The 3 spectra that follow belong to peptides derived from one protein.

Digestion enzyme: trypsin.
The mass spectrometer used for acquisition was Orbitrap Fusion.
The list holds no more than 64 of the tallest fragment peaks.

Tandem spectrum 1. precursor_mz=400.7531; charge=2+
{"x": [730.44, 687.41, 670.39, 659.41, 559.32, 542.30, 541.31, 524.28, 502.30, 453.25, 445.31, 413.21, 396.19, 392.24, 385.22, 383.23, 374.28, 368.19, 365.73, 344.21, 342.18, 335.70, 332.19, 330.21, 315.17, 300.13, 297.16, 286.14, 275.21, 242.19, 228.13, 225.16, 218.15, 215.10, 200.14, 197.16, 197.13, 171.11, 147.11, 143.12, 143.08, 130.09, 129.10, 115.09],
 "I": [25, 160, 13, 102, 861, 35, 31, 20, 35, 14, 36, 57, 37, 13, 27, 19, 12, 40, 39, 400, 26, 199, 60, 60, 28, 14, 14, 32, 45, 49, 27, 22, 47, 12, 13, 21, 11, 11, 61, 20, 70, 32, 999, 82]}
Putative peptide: IKGGLNAK
Probability correct: 0.99
Lower-ranked matches: none close
Annotated peaks:
- 129.10: y1-H2O
- 130.09: y1-NH3
- 143.12: internal GL-CO
- 147.11: y1
- 171.11: internal GL
- 200.14: y2-H2O
- 218.15: y2
- 225.16: b2-NH3
- 228.13: internal LN
- 242.19: b2
- 315.17: y3-NH3
- 332.19: y3
- 335.70: y7-NH3 2+
- 342.18: internal GGLN
- 344.21: y7 2+
- 392.24: p-NH3 2+
- 502.30: y5
- 542.30: y6-NH3
- 559.32: y6
- 670.39: y7-NH3
- 687.41: y7
Probable second peptide in the scan: AAVDAVKK (2+, m/z 401.25): b2 143.08, y2 275.21, y3 374.28, y4 445.31, y6 659.41, y7 730.44

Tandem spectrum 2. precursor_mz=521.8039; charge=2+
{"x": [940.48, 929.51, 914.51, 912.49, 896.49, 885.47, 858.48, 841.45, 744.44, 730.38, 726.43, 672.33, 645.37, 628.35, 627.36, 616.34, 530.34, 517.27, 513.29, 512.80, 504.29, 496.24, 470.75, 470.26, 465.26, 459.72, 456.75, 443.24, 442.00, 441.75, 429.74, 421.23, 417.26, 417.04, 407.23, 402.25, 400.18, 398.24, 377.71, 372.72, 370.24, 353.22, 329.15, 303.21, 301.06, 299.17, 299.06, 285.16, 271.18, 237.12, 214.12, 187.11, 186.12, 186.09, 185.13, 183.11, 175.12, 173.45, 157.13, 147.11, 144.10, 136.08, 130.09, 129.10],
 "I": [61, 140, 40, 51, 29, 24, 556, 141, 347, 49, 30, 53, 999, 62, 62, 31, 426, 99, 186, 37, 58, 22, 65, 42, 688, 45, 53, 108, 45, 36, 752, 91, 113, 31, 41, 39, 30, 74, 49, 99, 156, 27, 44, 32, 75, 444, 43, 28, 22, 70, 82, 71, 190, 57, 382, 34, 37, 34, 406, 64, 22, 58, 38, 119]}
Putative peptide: LANVDLNRK
Probability correct: 0.99
Lower-ranked matches: none close
Annotated peaks:
- 129.10: y1-H2O
- 130.09: y1-NH3
- 147.11: y1
- 157.13: a2
- 185.13: b2
- 186.09: internal AN
- 186.12: internal NV-CO
- 214.12: internal NV
- 271.18: a3
- 285.16: internal ANV
- 299.17: b3
- 303.21: y2
- 329.15: internal NVD
- 370.24: a4
- 372.72: y6 2+
- 398.24: b4
- 400.18: internal ANVD
- 417.26: y3
- 421.23: y7-NH3 2+
- 429.74: y7 2+
- 456.75: y8-NH3 2+
- 465.26: y8 2+
- 496.24: b5-NH3
- 512.80: p-H2O 2+
- 513.29: p-NH3 2+
- 530.34: y4
- 627.36: y5-H2O
- 628.35: y5-NH3
- 645.37: y5
- 726.43: y6-H2O
- 744.44: y6
- 841.45: y7-NH3
- 858.48: y7
- 896.49: b8
- 912.49: y8-NH3
- 929.51: y8

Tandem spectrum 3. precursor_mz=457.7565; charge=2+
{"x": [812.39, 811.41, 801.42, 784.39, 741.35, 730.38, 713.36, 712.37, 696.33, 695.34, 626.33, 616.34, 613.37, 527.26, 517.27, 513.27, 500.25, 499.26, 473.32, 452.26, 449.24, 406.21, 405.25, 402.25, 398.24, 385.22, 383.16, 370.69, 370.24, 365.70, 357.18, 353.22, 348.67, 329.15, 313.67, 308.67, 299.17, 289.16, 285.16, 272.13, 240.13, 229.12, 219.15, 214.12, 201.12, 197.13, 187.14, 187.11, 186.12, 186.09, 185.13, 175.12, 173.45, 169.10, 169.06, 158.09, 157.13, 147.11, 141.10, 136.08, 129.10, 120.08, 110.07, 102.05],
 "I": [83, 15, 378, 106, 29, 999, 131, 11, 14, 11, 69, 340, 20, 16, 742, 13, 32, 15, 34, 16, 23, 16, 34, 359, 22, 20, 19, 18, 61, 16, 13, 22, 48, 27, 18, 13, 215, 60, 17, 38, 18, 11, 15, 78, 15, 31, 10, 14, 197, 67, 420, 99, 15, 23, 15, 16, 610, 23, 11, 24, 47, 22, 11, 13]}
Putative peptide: LANVDLNR
Probability correct: 0.99
Lower-ranked matches: none close
Annotated peaks:
- 157.13: a2
- 158.09: y1-NH3
- 175.12: y1
- 185.13: b2
- 186.09: internal AN
- 186.12: internal NV-CO
- 201.12: internal DL-CO
- 214.12: internal NV
- 229.12: internal DL
- 272.13: y2-NH3
- 285.16: internal ANV
- 289.16: y2
- 299.17: b3
- 308.67: y5 2+
- 329.15: internal NVD
- 357.18: y6-NH3 2+
- 365.70: y6 2+
- 370.24: a4
- 385.22: y3-NH3
- 398.24: b4
- 402.25: y3
- 449.24: p-NH3 2+
- 499.26: y4-H2O
- 500.25: y4-NH3
- 513.27: b5
- 517.27: y4
- 616.34: y5
- 712.37: y6-H2O
- 713.36: y6-NH3
- 730.38: y6
- 784.39: y7-NH3
- 801.42: y7

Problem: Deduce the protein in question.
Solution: Large ribosomal subunit protein bL20 (rplT, C0D2Q3, [Clostridium] asparagiforme).

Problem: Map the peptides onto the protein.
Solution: IKGGLNAK (4-11), LANVDLNR (85-92), LANVDLNRK (85-93).

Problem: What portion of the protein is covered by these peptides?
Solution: A total of 17 of 118 residues (14%).